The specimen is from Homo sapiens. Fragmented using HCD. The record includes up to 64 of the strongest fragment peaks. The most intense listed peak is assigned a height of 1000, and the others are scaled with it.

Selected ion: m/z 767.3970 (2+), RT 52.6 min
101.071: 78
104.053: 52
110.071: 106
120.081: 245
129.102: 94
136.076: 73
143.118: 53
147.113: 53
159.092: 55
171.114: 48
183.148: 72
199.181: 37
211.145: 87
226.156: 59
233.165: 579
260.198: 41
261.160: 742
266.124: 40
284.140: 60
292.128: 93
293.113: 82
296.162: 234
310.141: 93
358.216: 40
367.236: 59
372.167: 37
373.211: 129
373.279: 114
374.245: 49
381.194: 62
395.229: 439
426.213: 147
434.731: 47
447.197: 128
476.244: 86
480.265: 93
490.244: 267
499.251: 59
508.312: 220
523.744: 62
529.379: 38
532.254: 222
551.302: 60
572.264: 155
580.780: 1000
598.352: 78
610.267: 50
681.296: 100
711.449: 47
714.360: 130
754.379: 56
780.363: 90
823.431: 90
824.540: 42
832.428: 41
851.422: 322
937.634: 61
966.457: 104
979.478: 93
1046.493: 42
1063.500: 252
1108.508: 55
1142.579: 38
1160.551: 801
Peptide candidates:
* FLIPPWVAYHQY - confident, 99%
Modified residues: none
Chemical formula: C79H104N16O16
Calculated mass: 1532.7816 Da
Mass error: -1.4 ppm
Matched intensity: 63%
From protein: Cholesterol side-chain cleavage enzyme, mitochondrial (CYP11A1, P05108)
Position in protein: 121-132
Taxon: Homo sapiens
Peak assignments: y2 = 310.141, y3 = 447.197, y4 = 610.267, y5 = 681.296, y6 = 780.363, y7 = 966.457, y8 = 1063.500, y8(2+) = 532.254, y9 = 1160.551, y9(2+) = 580.780, b2 = 261.160, b3 = 374.245, y2-18 = 292.128, y2-17 = 293.113, y8-17(2+) = 523.744, y9-17(2+) = 572.264, a2 = 233.165, int VA-28 = 143.118, int VA = 171.114, int IP-28 = 183.148, int IP = 211.145, int HQ = 266.124, int PW = 284.140, int AYH = 372.167, int PPW = 381.194, int PPWVAY = 714.360, imm. Q = 101.071, imm. H = 110.071, imm. F = 120.081, imm. Y = 136.076, imm. W = 159.092